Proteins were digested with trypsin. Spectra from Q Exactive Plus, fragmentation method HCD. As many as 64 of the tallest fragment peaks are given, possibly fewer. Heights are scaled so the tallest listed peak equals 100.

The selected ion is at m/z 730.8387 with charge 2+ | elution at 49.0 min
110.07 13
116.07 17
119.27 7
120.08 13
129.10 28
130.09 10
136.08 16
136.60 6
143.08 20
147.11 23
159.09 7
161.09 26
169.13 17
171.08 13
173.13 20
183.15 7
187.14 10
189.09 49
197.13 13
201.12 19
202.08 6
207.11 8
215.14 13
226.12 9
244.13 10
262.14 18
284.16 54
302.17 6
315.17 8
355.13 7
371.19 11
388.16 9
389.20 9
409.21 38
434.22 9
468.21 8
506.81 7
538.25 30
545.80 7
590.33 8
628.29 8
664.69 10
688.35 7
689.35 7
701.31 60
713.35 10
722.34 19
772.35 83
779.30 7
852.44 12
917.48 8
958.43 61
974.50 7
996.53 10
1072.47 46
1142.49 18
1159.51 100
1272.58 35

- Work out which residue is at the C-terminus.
  It is lysine (K).

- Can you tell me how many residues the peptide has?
  12 residues long.

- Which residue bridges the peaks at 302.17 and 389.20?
  That is a gap of 87.03, so it matches serine (S) (residue mass 87.03).

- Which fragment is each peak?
  147.11 y(1)+, 262.14 y(2)+, 409.21 y(3)+, 538.25 y(4)+, 701.31 y(5)+, 772.35 y(6)+, 958.43 y(7)+, 1072.47 y(8)+, 1159.51 y(9)+, 1272.58 y(10)+, 189.09 b(2)+, 302.17 b(3)+, 389.20 b(4)+, 129.10 y(1)-H2O+, 130.09 y(1)-NH3+, 244.13 y(2)-H2O+, 171.08 b(2)-H2O+, 284.16 b(3)-H2O+, 371.19 b(4)-H2O+, 161.09 a(2)+, 173.13 int LS-CO, 187.14 int TL-CO, 197.13 int TL-H2O, 201.12 int LS, 202.08 int SN, 215.14 int TL, 315.17 int LSN, 388.16 int SNW, 120.08 immonium F, 136.08 immonium Y, 159.09 immonium W

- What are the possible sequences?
  STLSNWAYEFDK
P(correct): 99%
Other candidates: none close